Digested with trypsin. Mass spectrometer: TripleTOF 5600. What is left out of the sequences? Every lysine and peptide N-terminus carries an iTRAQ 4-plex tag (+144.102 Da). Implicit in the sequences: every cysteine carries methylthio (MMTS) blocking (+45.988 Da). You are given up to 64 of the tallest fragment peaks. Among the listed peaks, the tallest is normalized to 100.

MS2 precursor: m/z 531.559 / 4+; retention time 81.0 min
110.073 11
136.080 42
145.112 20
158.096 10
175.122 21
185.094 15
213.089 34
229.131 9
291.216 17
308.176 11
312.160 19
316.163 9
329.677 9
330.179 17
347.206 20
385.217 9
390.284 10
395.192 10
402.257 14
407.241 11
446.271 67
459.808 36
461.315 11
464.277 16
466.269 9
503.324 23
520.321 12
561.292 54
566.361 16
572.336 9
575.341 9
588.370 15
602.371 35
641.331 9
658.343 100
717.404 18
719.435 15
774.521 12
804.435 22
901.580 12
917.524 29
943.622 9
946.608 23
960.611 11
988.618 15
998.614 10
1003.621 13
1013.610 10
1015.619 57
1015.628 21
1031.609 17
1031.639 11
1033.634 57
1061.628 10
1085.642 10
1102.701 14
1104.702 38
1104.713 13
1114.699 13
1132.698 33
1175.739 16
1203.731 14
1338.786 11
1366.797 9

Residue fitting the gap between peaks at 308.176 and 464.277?
The residue matching the gap of 156.101 is arginine (R), residue mass 156.101.

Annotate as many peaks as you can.
175.122 → y1 +R
347.206 → y3 +TA
446.271 → y4 +V
561.292 → y5 +D
658.343 → y6 +P
329.677 → y6^2
308.176 → b1 +Y
464.277 → b2 +R
946.608 → b5 +KPI
1033.634 → b6 +S
1132.698 → b7 +V
1203.731 → b8 +A
602.371 → b8^2
1366.797 → b9 +Y
229.131 → y2-NH3
330.179 → y3-NH3
641.331 → y6-NH3
719.435 → b3-NH3
1015.628 → b6-H2O
1114.699 → b7-H2O
1104.702 → a7
1175.739 → a8

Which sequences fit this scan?
YRKPISVAYVPDVTAR
Match confidence: 99%

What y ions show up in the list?
y1, y3, y4, y5 and y6.

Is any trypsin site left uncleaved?
n = 1; after R2.